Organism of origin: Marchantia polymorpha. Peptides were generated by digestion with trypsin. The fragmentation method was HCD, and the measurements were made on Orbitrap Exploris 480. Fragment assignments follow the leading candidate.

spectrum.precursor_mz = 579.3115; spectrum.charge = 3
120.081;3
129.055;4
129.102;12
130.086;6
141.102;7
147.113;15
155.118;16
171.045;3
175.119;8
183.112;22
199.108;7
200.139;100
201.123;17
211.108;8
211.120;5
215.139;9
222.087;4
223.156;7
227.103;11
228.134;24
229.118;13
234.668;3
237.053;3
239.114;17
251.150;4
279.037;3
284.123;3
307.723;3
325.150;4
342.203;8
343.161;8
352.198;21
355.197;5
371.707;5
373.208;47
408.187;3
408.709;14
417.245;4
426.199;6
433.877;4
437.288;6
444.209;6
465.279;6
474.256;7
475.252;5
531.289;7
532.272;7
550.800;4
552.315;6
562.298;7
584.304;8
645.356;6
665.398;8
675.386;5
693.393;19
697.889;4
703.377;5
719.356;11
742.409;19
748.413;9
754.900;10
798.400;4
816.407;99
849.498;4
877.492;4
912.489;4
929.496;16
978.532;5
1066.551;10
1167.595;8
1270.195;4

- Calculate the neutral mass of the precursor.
  With 1.00728 as the proton mass, (m/z − 1.00728) × 3 = 1734.913 Da.

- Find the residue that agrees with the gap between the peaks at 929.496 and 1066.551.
  The gap is 137.055, which matches histidine (H), residue mass 137.059.

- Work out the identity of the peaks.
  y1-H2O 129.102, y1-NH3 130.086, y1 147.113, int TP 199.108, a2 200.139, b2-NH3 211.108, int TH-CO 211.120, int LT 215.139, int HL-CO 223.156, int PE 227.103, b2 228.134, y4-NH3(2+) 229.118, int TH 239.114, int HL 251.150, b3-H2O 325.150, int LDL 342.203, b3 343.161, int LTH 352.198, y3-H2O 355.197, y3 373.208, y8(2+) 408.709, int PGSTT 444.209, int LLTH 465.279, y4 474.256, y11(2+) 584.304, y7 719.356, y14(2+) 754.900, y8-H2O 798.400, y8 816.407, y9 929.496, y10 1066.551, y11 1167.595

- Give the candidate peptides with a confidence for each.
  NLDLLTHLPGSTTPEK
Reliability: almost certain, 99%

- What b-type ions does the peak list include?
  b2 and b3.